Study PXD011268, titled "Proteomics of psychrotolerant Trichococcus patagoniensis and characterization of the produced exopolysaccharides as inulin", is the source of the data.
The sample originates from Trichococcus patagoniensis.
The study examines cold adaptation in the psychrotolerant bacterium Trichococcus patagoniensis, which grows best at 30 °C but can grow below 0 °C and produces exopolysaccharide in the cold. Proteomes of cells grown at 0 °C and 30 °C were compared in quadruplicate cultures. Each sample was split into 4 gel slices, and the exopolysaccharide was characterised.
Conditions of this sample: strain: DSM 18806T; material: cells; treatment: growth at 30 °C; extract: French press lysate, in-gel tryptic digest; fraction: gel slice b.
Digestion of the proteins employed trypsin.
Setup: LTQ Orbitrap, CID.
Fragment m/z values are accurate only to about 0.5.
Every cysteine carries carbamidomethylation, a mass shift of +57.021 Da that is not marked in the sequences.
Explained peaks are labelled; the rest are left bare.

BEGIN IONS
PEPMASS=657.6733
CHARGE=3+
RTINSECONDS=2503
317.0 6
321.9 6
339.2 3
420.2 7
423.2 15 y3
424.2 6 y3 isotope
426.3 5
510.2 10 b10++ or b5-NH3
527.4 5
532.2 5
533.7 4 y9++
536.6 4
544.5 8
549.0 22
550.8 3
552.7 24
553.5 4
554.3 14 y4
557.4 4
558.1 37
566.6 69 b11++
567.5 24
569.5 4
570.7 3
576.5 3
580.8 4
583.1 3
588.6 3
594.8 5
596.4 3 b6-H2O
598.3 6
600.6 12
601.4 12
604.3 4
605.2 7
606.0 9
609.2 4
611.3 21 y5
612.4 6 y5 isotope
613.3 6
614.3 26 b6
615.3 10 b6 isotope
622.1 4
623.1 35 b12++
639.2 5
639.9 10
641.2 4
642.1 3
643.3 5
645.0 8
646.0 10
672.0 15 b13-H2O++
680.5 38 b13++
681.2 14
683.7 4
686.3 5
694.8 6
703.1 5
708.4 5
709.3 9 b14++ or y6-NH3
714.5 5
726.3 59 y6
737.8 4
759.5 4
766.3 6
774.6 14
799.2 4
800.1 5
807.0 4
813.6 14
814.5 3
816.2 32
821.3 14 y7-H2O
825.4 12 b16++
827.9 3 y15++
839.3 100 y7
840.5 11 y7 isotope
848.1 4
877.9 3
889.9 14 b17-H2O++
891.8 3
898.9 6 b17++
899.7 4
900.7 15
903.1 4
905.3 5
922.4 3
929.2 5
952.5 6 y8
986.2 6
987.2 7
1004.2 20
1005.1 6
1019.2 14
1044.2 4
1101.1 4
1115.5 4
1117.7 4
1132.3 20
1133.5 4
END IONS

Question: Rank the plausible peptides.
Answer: STKPLSYAGNIIDGMTFR
How sure: 0.99

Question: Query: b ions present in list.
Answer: b6, b11, b12, b13, b16 and b17.

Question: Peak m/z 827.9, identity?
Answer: Peak at m/z 827.9, assigned y15++: the last 15 residues (PLSYAGNIIDGMTFR), charge 2+.